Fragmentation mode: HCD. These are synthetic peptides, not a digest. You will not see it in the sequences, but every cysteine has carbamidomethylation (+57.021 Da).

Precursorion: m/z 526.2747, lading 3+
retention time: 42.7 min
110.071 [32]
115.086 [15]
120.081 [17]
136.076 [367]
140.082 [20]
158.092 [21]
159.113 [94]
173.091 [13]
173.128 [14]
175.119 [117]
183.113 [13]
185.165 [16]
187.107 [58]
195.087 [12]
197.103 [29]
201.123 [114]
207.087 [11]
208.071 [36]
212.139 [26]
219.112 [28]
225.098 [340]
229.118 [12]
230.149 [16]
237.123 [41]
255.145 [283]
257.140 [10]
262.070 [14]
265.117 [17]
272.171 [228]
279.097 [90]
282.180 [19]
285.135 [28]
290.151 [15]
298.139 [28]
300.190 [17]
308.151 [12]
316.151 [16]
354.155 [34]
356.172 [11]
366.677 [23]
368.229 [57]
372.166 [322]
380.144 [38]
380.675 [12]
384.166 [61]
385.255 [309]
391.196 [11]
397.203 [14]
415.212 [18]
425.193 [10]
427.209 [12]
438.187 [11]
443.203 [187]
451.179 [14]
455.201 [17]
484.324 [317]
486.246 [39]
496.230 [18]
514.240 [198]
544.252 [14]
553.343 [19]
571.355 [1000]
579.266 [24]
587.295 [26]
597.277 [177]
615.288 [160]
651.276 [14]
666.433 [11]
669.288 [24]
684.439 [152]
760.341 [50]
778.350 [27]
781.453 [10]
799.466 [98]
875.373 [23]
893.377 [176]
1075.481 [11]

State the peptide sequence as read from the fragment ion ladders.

Precursor m/z 526.2747, charge 3+, neutral mass 1575.802 Da.

y fragments, read from the C-terminus, starting with one water and one proton (19.018):
y1 175.119: +156.101 = R
y2 272.171: +97.052 = P
y3 385.255: +113.084 = L/I
y4 484.324: +99.069 = V
y5 571.355: +87.031 = S
y6 684.439: +113.084 = L/I
y7 799.466: +115.027 = D
What is left from the last y ion to MH+: 777.34 = a gap (residues unknown)

The b-ion series, read from the N-terminus, with a start of 1.007 (one proton):
b2 225.098: +224.091 = a gap, perhaps H + S
b3 372.166: +147.068 = F
b4 443.203: +71.037 = A
b5 514.240: +71.037 = A
b6 615.288: +101.048 = T
b7 778.350: +163.062 = Y
b8 893.377: +115.027 = D

Combined: <224.091>FAATYDLSVLPR. These steps give only the mass of each gap. L stands for leucine or isoleucine, which have the same mass.

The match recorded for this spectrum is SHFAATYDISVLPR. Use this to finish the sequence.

- SH: calculated 224.091, observed 224.091
Whole peptide: calculated 1575.805 Da, measured 1575.802.

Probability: 99%
Identified fragments:
110.071	immonium H
120.081	immonium F
136.076	immonium Y
158.092	y(1)-NH3
159.113	int. SV-CO
173.091	int. AT
173.128	int. IS-CO
175.119	y(1)
183.113	int. IS-H2O
187.107	int. SV
197.103	a(2)
201.123	int. IS
207.087	b(2)-H2O
219.112	int. FA
225.098	b(2)
229.118	int. DI
237.123	int. TY-CO
255.145	y(2)-NH3
257.140	int. HF-CO
265.117	int. TY
272.171	y(2)
279.097	int. YD
282.180	int. ISV-H2O
285.135	int. HF
290.151	int. FAA
298.139	int. DIS-H2O
300.190	int. ISV
308.151	b(6)++
316.151	int. DIS
354.155	b(3)-H2O
356.172	int. HFA
368.229	y(3)-NH3
372.166	b(3)
380.144	int. TYD
380.675	b(7)-H2O++
385.255	y(3)
391.196	int. FAAT
425.193	b(4)-H2O
427.209	int. HFAA
438.187	b(8)-H2O++
443.203	b(4)
451.179	int. ATYD
484.324	y(4)
486.246	a(5)
496.230	b(5)-H2O
514.240	b(5)
553.343	y(5)-H2O
571.355	y(5)
587.295	a(6)
597.277	b(6)-H2O
615.288	b(6)
666.433	y(6)-H2O
684.439	y(6)
760.341	b(7)-H2O
778.350	b(7)
781.453	y(7)-H2O
799.466	y(7)
875.373	b(8)-H2O
893.377	b(8)
1075.481	b(10)-H2O